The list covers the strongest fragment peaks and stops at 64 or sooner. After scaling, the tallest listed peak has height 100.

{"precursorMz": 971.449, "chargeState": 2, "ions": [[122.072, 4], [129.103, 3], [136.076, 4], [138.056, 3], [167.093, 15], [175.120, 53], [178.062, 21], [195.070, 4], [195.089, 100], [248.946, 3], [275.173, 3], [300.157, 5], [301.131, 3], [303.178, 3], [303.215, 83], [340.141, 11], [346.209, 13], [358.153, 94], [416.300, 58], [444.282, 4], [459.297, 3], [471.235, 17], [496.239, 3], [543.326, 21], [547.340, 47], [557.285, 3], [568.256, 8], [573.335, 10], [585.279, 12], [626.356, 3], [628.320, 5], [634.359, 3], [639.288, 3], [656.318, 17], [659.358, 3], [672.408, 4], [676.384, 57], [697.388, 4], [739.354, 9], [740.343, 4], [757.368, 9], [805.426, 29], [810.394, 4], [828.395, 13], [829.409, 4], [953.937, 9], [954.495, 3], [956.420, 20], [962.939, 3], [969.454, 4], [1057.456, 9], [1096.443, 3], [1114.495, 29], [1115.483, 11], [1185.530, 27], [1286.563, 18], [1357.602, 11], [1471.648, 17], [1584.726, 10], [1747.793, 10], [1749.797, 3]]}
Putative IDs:
#1 GHYLNATAGTC[+47.9847]EEMIKR 0.45
#2 GHYLNATAGTC[+47.9847]EEMLKR 0.45
I/L variants: identical fragment masses.
Labelled peaks for the leading candidate: 175.120 [y1], 303.215 [y2], 416.300 [y3], 547.340 [y4], 676.384 [y5], 805.426 [y6], 956.420 [y7], 1057.456 [y8], 1114.495 [y9], 1185.530 [y10], 1286.563 [y11], 1357.602 [y12], 1471.648 [y13], 1584.726 [y14], 1747.793 [y15], 195.089 [b2], 358.153 [b3], 471.235 [b4], 585.279 [b5], 656.318 [b6], 757.368 [b7], 828.395 [b8], 659.358 [y5-NH3], 340.141 [b3-H2O], 568.256 [b5-NH3], 639.288 [b6-NH3], 739.354 [b7-H2O], 740.343 [b7-NH3], 810.394 [b8-H2O], 969.454 [b10-NH3], 167.093 [a2], 557.285 [a5], 628.320 [a6], 962.939 [p-NH3^2+], 301.131 [internal HY], 136.076 [Imm-Y]

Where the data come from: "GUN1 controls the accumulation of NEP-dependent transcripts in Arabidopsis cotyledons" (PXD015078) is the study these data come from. The analysed material came from Arabidopsis thaliana. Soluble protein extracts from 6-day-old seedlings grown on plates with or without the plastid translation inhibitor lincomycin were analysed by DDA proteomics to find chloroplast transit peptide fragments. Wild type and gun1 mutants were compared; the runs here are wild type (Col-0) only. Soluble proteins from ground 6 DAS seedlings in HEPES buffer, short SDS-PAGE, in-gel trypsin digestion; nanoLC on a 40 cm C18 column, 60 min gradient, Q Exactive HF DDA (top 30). Recorded for this sample: strain: Col-0; genotype: wild type; material: seedlings (cotyledons); treatment: none (no lincomycin); time: 6 days after sowing; extract: soluble protein fraction. Proteolytic enzyme: trypsin.